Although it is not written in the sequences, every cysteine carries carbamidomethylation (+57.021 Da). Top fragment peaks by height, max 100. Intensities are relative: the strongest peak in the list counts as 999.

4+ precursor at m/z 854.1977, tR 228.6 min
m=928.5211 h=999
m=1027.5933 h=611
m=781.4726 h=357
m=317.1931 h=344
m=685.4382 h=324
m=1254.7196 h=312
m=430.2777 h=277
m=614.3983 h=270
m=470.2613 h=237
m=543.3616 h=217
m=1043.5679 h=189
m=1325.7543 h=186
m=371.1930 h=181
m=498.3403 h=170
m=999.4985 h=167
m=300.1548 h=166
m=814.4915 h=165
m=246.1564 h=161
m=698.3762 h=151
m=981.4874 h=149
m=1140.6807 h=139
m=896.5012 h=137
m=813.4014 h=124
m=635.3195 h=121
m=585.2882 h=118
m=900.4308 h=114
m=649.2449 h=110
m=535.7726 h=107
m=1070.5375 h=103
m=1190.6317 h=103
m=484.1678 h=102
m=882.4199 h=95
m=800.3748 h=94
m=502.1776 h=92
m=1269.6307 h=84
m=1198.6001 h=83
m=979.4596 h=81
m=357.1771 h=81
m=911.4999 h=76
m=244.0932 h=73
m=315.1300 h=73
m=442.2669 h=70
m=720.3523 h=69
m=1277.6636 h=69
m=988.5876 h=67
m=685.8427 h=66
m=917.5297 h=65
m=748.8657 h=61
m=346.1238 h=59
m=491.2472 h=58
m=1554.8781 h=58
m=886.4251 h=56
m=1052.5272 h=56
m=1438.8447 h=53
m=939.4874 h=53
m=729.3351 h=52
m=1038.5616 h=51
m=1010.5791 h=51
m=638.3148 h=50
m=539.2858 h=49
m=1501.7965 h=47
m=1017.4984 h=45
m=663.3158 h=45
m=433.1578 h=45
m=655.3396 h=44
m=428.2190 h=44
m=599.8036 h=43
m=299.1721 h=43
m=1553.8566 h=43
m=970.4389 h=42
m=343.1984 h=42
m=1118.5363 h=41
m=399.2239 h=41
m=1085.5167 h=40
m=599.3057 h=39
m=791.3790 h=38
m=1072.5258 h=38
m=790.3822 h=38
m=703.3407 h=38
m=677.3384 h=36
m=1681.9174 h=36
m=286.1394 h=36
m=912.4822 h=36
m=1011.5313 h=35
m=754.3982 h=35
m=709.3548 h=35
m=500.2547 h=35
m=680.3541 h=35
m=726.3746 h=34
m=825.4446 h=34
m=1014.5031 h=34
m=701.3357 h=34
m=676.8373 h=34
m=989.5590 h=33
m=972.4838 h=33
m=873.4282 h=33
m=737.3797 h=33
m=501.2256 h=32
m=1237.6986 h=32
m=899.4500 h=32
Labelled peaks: 246.1564 y2 +AR | 317.1931 y3 +A | 430.2777 y4 +L | 543.3616 y5 +L | 614.3983 y6 +A | 685.4382 y7 +A | 928.5211 y9 +NE | 1027.5933 y10 +V | 1140.6807 y11 +L | 1254.7196 y12 +N | 1325.7543 y13 +A | 1438.8447 y14 +L | 1553.8566 y15 +D | 1681.9174 y17 +GA | 300.1548 b3 +LAD | 371.1930 b4 +A | 470.2613 b5 +V | 585.2882 b6 +D | 698.3762 b7 +L | 813.4014 b8 +D | 900.4308 b9 +S | 999.4985 b10 +V | 1070.5375 b11 +A | 1198.6001 b12 +Q | 1269.6307 b13 +A | 911.4999 y9-NH3 | 1237.6986 y12-NH3 | 680.3541 b7-H2O | 882.4199 b9-H2O | 981.4874 b10-H2O | 1052.5272 b11-H2O | 343.1984 a4 | 442.2669 a5 | 244.0932 internal NE | 286.1394 internal DAV | 299.1721 internal VAQ | 315.1300 internal NEA | 357.1771 internal ADAV | 399.2239 internal AVDL
Best candidate: LADAVDLDSVAQATSGFAGADLANLVNEAALLAAR
Estimated confidence: confident
Formula: C147H241N41O52
Share of listed intensity explained: 62%
Stretches of unproven order: L1-D3, T14-A18, G19-A20, N27-E28, A34-R35

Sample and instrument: Sample conditions: organism: Synechococcus; treatment: cyanophage infection. Proteolysis was carried out with trypsin. Instrument and fragmentation method: Q Exactive, HCD.